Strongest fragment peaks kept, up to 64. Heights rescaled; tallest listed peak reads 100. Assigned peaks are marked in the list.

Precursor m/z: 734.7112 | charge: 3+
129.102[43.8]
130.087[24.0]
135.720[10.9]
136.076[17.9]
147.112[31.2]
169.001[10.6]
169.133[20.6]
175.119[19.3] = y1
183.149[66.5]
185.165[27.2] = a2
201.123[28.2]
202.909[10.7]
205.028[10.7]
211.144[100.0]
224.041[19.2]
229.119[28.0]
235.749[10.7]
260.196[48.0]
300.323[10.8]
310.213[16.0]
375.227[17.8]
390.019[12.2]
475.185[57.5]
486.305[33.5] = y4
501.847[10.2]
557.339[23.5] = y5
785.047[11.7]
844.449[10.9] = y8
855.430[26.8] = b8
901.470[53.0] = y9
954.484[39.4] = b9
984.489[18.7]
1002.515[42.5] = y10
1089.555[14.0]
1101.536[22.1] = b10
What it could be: {"VIQRGDADVM(ox)VTGGTEAPLTR": 0.90}
Mods: oxidation on M10; Molecular formula: C91H156N28O33S; Error: +0.3 ppm; Cleavages seen: 9 of 20; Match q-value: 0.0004; Source protein: 3-oxoacyl-[acyl-carrier-protein] synthase 2 (fabF, O34340); Protein positions: 177-197; Organism: Bacillus subtilis

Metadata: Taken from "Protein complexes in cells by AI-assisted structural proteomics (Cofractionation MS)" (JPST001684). In terms of species, the sample is from Bacillus subtilis subsp. subtilis str. 168. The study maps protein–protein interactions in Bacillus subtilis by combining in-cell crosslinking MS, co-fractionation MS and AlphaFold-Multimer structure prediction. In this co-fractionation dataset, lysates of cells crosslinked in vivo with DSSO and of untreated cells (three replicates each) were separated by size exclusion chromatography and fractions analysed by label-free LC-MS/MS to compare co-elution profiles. Experimental condition: strain: 168. Protein digestion was performed with trypsin. The measurements were made on Q Exactive.